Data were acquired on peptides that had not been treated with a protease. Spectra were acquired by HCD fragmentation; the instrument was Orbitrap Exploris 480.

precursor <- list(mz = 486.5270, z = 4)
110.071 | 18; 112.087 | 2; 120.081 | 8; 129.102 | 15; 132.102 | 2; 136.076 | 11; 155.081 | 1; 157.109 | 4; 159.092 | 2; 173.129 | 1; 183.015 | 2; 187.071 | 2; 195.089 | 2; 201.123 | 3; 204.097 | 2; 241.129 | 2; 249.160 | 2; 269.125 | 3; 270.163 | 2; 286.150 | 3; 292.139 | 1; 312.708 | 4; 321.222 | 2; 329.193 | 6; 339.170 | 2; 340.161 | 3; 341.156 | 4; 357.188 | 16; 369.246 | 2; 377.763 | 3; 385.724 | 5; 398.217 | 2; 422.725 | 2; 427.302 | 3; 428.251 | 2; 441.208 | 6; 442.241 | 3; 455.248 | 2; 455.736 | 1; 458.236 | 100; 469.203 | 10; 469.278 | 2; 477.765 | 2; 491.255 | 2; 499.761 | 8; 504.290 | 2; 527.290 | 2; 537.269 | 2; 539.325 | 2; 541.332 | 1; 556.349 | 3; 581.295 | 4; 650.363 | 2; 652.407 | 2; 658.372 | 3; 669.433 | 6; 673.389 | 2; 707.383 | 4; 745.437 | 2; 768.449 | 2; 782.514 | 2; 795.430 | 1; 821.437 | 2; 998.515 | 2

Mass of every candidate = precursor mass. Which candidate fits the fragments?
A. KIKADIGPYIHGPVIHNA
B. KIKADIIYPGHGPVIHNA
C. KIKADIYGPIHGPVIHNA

B, peptide KIKADIIYPGHGPVIHNA. Series b and y, matched ions: 8 for A, 12 for B and 8 for C.

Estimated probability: 0.99
What each peak is: 110.071 immonium H, 136.076 immonium Y, 187.071 y2-17, 204.097 y2, 270.163 b5-17^2, 292.139 internal-PGH, 341.156 y3, 422.725 y8^2, 428.251 internal-IKAD, 491.255 y10-17^2, 499.761 y10^2, 539.325 b5-17, 556.349 b5, 581.295 y11^2, 650.363 y6, 652.407 b6-17, 669.433 b6, 707.383 y7, 745.437 b14^2, 782.514 b7, 998.515 y10